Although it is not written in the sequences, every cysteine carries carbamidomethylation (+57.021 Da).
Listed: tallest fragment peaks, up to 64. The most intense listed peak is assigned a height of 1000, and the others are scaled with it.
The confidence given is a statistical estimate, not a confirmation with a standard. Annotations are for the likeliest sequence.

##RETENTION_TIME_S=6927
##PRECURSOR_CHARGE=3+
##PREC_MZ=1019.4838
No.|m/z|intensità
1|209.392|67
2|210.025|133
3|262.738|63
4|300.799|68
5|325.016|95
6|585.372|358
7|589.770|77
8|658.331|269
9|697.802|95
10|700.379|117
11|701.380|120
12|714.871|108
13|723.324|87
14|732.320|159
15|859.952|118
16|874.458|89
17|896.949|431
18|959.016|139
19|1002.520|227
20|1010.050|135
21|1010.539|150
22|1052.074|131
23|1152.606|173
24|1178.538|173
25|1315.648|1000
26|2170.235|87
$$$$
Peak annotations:
585.372  y5
874.458  y8
1002.520  y10
1315.648  y13
658.331  y13²⁺
714.871  y14²⁺
1178.538  b11
589.770  b11²⁺
697.802  b13²⁺
732.320  b14-H2O²⁺
Peptide call: FLNKSSEDDAASESFLPSEGASSDPVTLR
Confidence: fairly confident
PTMs: none | Calculated monoisotopic mass: 3055.4258 Da | Precursor error: +1.2 ppm | Cleavages seen: 7 of 28 | Observed mass: 3055.430 Da | Order not fixed by the main ion series: F1-A11, S12-E13, S14-F15, P17-E19, G20-A21, S22-D24, P25-R29

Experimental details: Species listed for the study: Homo sapiens and Mus musculus. Digestion of the proteins employed trypsin. Acquisition was done on Q Exactive.